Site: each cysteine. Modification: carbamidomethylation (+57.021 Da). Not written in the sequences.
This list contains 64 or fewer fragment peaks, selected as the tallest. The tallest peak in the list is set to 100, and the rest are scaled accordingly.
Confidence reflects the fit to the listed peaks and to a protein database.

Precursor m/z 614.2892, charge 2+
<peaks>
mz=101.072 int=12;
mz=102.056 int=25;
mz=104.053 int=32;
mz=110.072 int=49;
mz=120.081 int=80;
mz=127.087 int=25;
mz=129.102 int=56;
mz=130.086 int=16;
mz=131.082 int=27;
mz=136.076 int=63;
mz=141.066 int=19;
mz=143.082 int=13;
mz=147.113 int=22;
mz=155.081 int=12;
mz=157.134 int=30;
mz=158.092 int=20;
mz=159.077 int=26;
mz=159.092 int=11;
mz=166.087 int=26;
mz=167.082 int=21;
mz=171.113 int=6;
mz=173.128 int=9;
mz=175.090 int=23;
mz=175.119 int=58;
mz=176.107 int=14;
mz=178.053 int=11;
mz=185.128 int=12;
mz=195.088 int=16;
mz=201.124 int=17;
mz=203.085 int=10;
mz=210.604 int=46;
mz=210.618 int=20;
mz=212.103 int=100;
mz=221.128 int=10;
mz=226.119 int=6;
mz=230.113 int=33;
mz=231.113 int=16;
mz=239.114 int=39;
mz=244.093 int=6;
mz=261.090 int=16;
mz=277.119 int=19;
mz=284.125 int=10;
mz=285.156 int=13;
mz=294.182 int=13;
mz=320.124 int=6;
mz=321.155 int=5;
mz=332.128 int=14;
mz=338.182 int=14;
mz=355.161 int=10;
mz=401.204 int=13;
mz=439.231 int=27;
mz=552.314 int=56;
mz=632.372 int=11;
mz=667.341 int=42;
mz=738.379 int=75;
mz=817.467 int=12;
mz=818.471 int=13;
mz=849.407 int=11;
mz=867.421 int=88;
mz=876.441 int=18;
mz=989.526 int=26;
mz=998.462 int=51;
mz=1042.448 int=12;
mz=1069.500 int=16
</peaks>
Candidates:
#1 ASAMEADITYR: firm, 99%
Mods: none
Monoisotopic mass: 1226.5601 Da
Mass error: +3.0 ppm
Cleavages seen: 9 of 10
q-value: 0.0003
Measured neutral mass: 1226.564 Da
Stretches of unproven order: A1-S2
Fragment annotation:
ion	m/z
b3-H2O	212.103
y7	867.421
y6	738.379
imm(Y)	136.076
y1	175.119
y4	552.314
y8	998.462
y5	667.341
b3	230.113
imm(M)	104.053
a2	131.082
y3	439.231
b2	159.077
imm(E)	102.056
internal-AM-CO	175.090
y1-NH3	158.092
b2-H2O	141.066
y9	1069.500
internal-ME	261.090
internal-AME	332.128
y2	338.182
internal-ADIT	401.204
y7-H2O	849.407
internal-AM	203.085
y2-NH3	321.155

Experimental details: The sample comes from Macrostomum lignano. The sample: strain: DV1; material: tail tissue; extract: deglycosylated. Proteolysis was carried out with trypsin. The fragmentation method was HCD, and the measurements were made on Q Exactive.